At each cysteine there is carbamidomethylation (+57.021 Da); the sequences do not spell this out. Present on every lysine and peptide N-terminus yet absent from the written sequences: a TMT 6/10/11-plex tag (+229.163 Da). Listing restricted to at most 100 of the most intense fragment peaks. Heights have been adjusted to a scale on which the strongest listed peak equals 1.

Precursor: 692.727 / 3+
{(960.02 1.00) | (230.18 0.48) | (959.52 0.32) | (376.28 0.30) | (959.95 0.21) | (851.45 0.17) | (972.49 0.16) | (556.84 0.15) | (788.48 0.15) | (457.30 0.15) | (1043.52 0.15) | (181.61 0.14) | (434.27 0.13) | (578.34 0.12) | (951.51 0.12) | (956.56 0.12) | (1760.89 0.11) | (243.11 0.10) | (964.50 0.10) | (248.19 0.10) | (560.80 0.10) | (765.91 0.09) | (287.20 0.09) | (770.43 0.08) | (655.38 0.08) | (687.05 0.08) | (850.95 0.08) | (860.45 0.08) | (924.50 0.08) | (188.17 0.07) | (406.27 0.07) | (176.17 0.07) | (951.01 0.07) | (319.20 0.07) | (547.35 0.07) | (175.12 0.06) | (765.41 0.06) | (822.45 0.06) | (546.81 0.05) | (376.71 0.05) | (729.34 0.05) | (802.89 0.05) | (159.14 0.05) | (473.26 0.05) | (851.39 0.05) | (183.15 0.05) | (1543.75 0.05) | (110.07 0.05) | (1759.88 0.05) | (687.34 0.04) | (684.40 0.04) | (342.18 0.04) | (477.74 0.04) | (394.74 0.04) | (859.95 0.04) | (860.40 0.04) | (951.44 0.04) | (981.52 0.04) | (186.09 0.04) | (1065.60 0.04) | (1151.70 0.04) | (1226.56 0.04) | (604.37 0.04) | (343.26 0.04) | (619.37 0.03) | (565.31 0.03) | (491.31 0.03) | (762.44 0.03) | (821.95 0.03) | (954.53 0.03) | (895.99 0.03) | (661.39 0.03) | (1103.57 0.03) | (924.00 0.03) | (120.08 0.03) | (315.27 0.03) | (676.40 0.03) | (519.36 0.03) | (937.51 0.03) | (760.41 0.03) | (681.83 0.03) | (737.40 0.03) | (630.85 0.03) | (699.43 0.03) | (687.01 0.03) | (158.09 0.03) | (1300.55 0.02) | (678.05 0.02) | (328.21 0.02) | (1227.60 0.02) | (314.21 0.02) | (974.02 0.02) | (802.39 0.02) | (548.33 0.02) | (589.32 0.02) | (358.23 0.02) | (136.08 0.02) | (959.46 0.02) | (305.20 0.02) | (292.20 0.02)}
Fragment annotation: y(1) +K (376.28); y(2) +D (491.31); y(3) +S (578.34); y(5) +PI (788.48); y(5)++ (394.74); y(7) +PA (956.56); y(8)++ +R (556.84); y(13)++ (765.41); y(14)++ +I (821.95); b(1) +G (287.20); b(2) +F (434.27); b(3) +I (547.35); b(4) +G (604.37); b(5) +G (661.39); b(6) +T (762.44); b(8) +SD (964.50); b(9)++ +R (560.80); b(15)++ (850.95); y(8)-NH3++ (548.33); b(9)-NH3 (1103.57); a(2) (406.27); a(3) (519.36); p-NH3+++ (687.05); Imm-F (120.08); y(13)++ 13C (765.91); y(14)++ 13C (822.45)
Best candidate: GFIGGTSDRPAPISDK, confident
PTMs: only the fixed ones
Formula: C86[13C]8H152N22[15N]2O28
Intensity explained: 27%
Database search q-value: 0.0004
Protein match: Transcription termination/antitermination protein NusG (nusG, P0AFG1)
Measured neutral mass: 2075.159 Da
Cleavage: one end was not made by the enzyme

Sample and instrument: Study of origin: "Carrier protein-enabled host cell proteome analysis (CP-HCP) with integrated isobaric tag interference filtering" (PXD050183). Taxonomy: Escherichia coli. Conditions of this sample: strain: DH5-alpha; material: cell lysate digest; medium: LB broth. Proteolytic enzyme: trypsin. Mass spectrometer: Orbitrap Fusion. Fragmentation method: HCD.